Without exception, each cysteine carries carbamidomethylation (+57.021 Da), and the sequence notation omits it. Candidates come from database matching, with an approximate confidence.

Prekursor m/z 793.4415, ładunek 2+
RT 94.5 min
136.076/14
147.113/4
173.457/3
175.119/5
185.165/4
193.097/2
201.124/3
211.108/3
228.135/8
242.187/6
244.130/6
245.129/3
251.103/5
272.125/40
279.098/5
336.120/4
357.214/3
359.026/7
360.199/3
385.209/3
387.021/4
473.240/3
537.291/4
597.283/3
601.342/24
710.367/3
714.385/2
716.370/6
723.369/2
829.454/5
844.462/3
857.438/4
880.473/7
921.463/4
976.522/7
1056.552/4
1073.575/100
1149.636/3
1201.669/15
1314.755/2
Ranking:
#1 GDVIKPFLDQIQGR [99%]
PTMs: none | Formula: C71H116N20O21 | Calculated monoisotopic mass: 1584.8624 Da | Explained intensity: 72% | Bond coverage: 9 of 13 | Source protein: Outer membrane autotransporter barrel domain protein (HMPREF0397_0489, D5RBA4) | Measured neutral mass: 1584.868 Da | Order not shown by the fragments: G1-V3, Q10-I11, Q12-G13
Peak identities: y9 at 1073.575; b3 at 272.125; y5 at 601.342; y10 at 1201.669; y8 at 976.522; a3 at 244.130; internal IK at 242.187; y6 at 716.370; y1 at 175.119; y7 at 829.454; y9^2 at 537.291; y9-NH3 at 1056.552; a4 at 357.214; internal PF at 245.129; b4 at 385.209; internal PFLD at 473.240; y3 at 360.199; y11 at 1314.755; internal PFLDQI at 714.385

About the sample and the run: Sample source (organism): Fusobacterium nucleatum subsp. nucleatum ATCC 23726. Conditions of this sample: strain: ATCC 23726; material: cells; genome: NZ_CP028109.1. The peptides result from digestion with trypsin. Acquisition details: instrument Orbitrap Fusion, fragmentation HCD.